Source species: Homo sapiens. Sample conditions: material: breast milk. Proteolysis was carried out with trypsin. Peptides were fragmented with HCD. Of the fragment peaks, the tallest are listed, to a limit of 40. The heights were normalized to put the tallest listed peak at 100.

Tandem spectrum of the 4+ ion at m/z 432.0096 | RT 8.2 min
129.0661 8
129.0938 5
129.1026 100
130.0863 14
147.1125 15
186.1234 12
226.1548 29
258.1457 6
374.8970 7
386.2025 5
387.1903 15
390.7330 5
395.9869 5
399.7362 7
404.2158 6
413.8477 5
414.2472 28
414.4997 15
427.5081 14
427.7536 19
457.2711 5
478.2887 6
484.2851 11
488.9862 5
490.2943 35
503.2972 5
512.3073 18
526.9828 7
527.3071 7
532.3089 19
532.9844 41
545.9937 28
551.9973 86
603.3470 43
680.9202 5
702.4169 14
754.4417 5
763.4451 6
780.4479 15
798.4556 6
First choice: AGKVRGQTPKVAKQEK
Certainty: very strong
Modifications: none | Elemental formula: C74H133N25O22 | Precursor error: +2.1 ppm | Intensity explained: 87% | Bond coverage: 10 of 15 | Protein: Ubiquitin-like FUBI-ribosomal protein eS30 fusion protein (FAU, P62861) | Residues: 83-98 | Organism: Homo sapiens | Precursor neutral mass: 1724.009 Da
Fragment annotation:
b2 129.0661
y1-H2O 129.1026
y1-NH3 130.0863
y1 147.1125
internal GK 186.1234
internal PK 226.1548
y2-H2O 258.1457
b11³⁺ 374.8970
y3-H2O 386.2025
y3-NH3 387.1903
b8-H2O²⁺ 390.7330
b8²⁺ 399.7362
y3 404.2158
y15⁴⁺ 414.2472
y15⁴⁺ isotope 414.4997
prec-H2O⁴⁺ 427.5081
prec-NH3⁴⁺ 427.7536
y12³⁺ 457.2711
y13³⁺ 490.2943
b10-H2O²⁺ 503.2972
b10²⁺ 512.3073
b15³⁺ 526.9828
y4 532.3089
y14³⁺ 532.9844
y15³⁺ 551.9973
y5 603.3470
y6 702.4169
b8-H2O 780.4479
b8 798.4556